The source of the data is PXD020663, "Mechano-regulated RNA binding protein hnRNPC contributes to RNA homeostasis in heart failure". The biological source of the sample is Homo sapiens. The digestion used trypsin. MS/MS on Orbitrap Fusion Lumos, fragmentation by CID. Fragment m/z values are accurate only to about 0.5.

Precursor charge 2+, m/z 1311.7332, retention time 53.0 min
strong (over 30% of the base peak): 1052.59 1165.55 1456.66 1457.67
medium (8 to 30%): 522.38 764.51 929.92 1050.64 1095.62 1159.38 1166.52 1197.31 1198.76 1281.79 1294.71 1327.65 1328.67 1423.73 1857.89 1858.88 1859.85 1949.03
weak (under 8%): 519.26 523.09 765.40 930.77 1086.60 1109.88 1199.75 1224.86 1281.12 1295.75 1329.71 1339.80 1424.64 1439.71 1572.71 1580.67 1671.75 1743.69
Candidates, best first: {"[TMTpro]-VDK[TMTpro]VDEERYDIEAK[TMTpro] via the M+1 peak": "99%"}
Modified residues: a TMTpro tag on the N-terminus, a TMTpro tag on K3 and a TMTpro tag on K14 | Molecular formula: C97[13C]21H192N22[15N]6O37 | Calculated mass: 2620.4530 Da | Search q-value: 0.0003 | Protein: Troponin I, cardiac muscle (TNNI3, P19429) | Residues: 104-117 | Protein's organism: Homo sapiens | Order not shown by the fragments: K3-V4, R8-D10, I11-E12, A13-K14
Peak annotations: y2 at 522.38; y4 at 764.51; y7 at 1198.76; y8 at 1327.65; y9 at 1456.66; y13(2+) at 1109.88; b2 at 519.26; b4 at 1050.64; b5 at 1165.55; b6 at 1294.71; b7 at 1423.73; b10 at 1857.89; b10(2+) at 929.92; y9-17 at 1439.71; y4 M+1 at 765.40; b5 M+1 at 1166.52; y7 M+1 at 1199.75; b6 M+1 at 1295.75; b7 M+1 at 1424.64